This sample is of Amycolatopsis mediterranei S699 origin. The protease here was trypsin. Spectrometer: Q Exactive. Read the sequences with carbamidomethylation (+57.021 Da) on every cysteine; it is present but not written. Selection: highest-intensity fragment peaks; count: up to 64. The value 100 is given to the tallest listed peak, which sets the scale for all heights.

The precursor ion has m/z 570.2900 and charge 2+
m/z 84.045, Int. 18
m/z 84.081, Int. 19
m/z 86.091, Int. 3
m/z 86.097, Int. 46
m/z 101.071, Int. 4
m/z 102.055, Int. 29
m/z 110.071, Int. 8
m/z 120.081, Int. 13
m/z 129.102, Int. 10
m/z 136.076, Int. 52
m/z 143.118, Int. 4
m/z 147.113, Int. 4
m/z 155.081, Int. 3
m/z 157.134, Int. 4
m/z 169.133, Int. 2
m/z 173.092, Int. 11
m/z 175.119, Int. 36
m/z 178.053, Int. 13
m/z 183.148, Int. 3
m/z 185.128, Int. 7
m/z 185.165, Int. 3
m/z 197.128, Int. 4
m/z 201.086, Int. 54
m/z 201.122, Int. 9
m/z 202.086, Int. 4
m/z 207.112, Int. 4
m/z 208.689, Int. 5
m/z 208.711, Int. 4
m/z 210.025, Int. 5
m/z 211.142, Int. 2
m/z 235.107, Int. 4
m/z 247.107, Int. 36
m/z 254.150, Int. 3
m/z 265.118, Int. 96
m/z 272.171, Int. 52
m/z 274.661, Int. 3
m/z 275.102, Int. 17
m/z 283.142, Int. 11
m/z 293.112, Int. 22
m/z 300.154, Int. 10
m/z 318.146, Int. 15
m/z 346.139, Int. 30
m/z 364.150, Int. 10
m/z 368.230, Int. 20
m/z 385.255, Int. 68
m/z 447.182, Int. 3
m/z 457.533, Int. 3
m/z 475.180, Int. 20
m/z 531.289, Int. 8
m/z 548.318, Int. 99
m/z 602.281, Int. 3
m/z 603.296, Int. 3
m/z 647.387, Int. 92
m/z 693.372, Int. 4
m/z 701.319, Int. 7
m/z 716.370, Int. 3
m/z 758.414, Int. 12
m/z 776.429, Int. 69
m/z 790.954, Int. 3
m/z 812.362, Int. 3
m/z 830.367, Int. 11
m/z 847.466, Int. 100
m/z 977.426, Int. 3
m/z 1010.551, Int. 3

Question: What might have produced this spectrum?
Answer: EYAEVYPLR - 99%

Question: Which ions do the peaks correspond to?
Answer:
mz,ion
847.47,y7
548.32,y4
265.12,a2
647.39,y5
776.43,y6
385.26,y3
201.09,int(AE)
136.08,imm(Y)
86.10,imm(L/I)
175.12,y1
346.14,b3-H2O
102.06,a1
293.11,b2
475.18,b4-H2O
368.23,y3-NH3
84.05,imm(E-H2O)
275.10,b2-H2O
758.41,y6-H2O
173.09,int(AE-CO)
300.15,int(AEV)
364.15,b3
531.29,y4-NH3
207.11,int(YA-CO)
235.11,int(YA)
274.66,y4^2
183.15,int(PL-CO)
211.14,int(PL)